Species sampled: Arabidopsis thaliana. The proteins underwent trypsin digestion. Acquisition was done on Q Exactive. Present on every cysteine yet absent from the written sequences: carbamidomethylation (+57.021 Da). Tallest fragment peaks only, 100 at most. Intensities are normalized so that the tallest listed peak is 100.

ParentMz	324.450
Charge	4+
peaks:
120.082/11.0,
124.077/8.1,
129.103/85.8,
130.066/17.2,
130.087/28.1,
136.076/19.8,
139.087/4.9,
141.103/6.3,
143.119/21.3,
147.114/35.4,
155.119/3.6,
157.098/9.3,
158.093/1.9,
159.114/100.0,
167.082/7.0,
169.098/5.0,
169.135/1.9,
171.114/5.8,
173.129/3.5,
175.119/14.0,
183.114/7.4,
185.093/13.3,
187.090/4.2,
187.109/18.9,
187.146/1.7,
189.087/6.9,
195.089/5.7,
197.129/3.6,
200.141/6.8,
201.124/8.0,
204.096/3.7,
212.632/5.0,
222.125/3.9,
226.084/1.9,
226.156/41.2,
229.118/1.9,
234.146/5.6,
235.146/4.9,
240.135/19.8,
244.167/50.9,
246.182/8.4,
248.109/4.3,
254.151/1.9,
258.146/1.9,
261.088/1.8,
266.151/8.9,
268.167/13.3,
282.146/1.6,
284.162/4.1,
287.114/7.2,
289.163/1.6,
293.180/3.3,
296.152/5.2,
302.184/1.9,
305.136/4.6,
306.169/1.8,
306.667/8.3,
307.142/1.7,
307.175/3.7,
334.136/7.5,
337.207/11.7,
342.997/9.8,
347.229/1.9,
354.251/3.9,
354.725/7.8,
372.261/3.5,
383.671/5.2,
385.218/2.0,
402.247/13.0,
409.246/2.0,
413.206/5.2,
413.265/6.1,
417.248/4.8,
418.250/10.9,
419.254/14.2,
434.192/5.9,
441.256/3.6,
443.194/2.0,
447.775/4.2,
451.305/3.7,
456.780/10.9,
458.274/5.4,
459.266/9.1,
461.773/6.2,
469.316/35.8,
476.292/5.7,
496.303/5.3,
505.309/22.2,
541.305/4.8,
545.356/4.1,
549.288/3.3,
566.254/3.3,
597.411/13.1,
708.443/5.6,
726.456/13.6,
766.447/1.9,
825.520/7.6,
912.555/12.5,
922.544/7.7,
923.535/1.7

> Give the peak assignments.
147.114 y1 +K | 244.167 y2 +P | 372.261 y3 +K | 469.316 y4 +P | 597.411 y5 +K | 726.456 y6 +E | 825.520 y7 +V | 413.265 y7++ | 912.555 y8 +S | 456.780 y8++ | 505.309 y9++ +P | 337.207 y9+++ | 187.109 b2 +VS | 923.535 b9 | 129.103 y1-H2O | 130.087 y1-NH3 | 226.156 y2-H2O | 354.251 y3-H2O | 451.305 y4-H2O | 708.443 y6-H2O | 354.725 y6-H2O++ | 447.775 y8-H2O++ | 496.303 y9-H2O++ | 169.098 b2-H2O | 268.167 b3-H2O | 159.114 a2 | 157.098 int. PS-CO | 167.082 int. PS-H2O | 169.135 int. VP-CO | 185.093 int. PS | 197.129 int. VP | 201.124 int. VE-CO | 229.118 int. VE | 240.135 int. EK-H2O | 258.146 int. EK | 266.151 int. SVP-H2O | 284.162 int. SVP | 413.206 int. PSVE | 541.305 int. PSVEK

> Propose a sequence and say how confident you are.
VSVPSVEKPKPK (prob. 0.99)